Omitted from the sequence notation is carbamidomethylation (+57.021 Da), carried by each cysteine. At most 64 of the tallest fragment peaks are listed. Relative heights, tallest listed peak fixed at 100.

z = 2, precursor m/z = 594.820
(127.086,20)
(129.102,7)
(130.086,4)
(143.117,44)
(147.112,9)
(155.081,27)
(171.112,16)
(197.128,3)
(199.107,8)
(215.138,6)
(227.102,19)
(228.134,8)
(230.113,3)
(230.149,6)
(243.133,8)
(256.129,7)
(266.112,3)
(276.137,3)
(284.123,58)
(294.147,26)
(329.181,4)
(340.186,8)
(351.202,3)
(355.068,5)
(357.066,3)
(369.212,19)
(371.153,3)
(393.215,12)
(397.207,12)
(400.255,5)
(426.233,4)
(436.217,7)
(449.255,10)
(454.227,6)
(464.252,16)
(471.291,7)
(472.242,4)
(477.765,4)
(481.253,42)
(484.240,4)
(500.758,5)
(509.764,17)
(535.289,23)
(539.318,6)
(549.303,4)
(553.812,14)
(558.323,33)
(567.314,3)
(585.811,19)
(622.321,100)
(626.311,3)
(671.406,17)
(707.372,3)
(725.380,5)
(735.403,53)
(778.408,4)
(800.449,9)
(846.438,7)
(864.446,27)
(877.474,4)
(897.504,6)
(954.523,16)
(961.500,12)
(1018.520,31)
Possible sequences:
1) GIGPEISAAVM[+15.9949]K (high, 90%)
Cleavages seen: 10 of 11
From protein: Isocitrate dehydrogenase [NAD] subunit alpha, mitochondrial (IDH3A, P50213)
Location: 41-52
Organism: Homo sapiens
Stretches of unproven order: G1-I2
Assigned peaks:
| m/z | ion |
|---|---|
| 127.086 | int. GP-CO |
| 129.102 | y1-H2O+ |
| 130.086 | y1-NH3+ |
| 143.117 | a2+ |
| 147.112 | y1+ |
| 155.081 | int. GP |
| 171.112 | b2+ |
| 199.107 | int. PE-CO |
| 215.138 | int. EI-CO |
| 227.102 | int. PE |
| 228.134 | b3+ |
| 230.113 | int. SAA |
| 230.149 | y2-CH4SO+ |
| 243.133 | int. EI |
| 266.112 | int. GPE-H2O |
| 276.137 | y2-H2O+ |
| 284.123 | int. GPE |
| 294.147 | y2+ |
| 329.181 | int. SAAV |
| 340.186 | int. PEI |
| 393.215 | y3+ |
| 397.207 | int. IGPE |
| 400.255 | y4-CH4SO+ |
| 426.233 | a5+ |
| 436.217 | b5-H2O+ |
| 449.255 | y9-CH4SO++ |
| 454.227 | b5+ |
| 464.252 | y4+ |
| 471.291 | y5-CH4SO+ |
| 477.765 | y10-CH4SO++ |
| 481.253 | y9++ |
| 500.758 | y10-H2O++ |
| 509.764 | y10++ |
| 535.289 | y5+ |
| 539.318 | a6+ |
| 549.303 | b6-H2O+ |
| 558.323 | y6-CH4SO+ |
| 567.314 | b6+ |
| 585.811 | p-H2O++ |
| 622.321 | y6+ |
| 671.406 | y7-CH4SO+ |
| 707.372 | b8-H2O+ |
| 725.380 | b8+ |
| 735.403 | y7+ |
| 778.408 | b9-H2O+ |
| 800.449 | y8-CH4SO+ |
| 846.438 | y8-H2O+ |
| 864.446 | y8+ |
| 877.474 | b10-H2O+ |
| 897.504 | y9-CH4SO+ |
| 954.523 | y10-CH4SO+ |
| 961.500 | y9+ |
| 1018.520 | y10+ |

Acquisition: The analysed material came from Homo sapiens. Fragmentation used: HCD.